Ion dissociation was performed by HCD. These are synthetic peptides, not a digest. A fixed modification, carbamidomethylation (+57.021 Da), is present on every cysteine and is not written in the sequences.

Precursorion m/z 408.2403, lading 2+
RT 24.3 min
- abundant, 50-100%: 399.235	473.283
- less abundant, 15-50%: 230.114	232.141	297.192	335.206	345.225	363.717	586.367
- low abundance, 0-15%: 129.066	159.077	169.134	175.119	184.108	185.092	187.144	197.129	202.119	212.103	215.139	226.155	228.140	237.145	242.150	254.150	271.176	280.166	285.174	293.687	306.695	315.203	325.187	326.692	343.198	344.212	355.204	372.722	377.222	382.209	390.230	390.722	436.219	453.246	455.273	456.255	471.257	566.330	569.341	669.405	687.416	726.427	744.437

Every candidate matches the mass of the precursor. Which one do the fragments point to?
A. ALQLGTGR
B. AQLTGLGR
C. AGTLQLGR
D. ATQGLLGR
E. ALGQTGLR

C, that is, AGTLQLGR. Series b and y, matched ions: 4 for A, 6 for B, 15 for C, 6 for D and 6 for E.

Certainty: 0.99
Peak assignments: 129.066 is b2 | 159.077 is int(GT) | 175.119 is y1 | 187.144 is int(TL-CO) | 197.129 is int(TL-H2O) | 202.119 is a3 | 212.103 is b3-H2O | 215.139 is int(TL) | 230.114 is b3 | 232.141 is y2 | 237.145 is y4²⁺ | 242.150 is int(LQ) | 285.174 is y5-NH3²⁺ | 293.687 is y5²⁺ | 315.203 is a4 | 325.187 is b4-H2O | 335.206 is y6-H2O²⁺ | 343.198 is b4 | 344.212 is y6²⁺ | 345.225 is y3 | 363.717 is y7-H2O²⁺ | 372.722 is y7²⁺ | 399.235 is parent-H2O²⁺ | 453.246 is b5-H2O | 455.273 is y4-H2O | 456.255 is y4-NH3 | 471.257 is b5 | 473.283 is y4 | 566.330 is b6-H2O | 569.341 is y5-NH3 | 586.367 is y5 | 669.405 is y6-H2O | 687.416 is y6 | 726.427 is y7-H2O | 744.437 is y7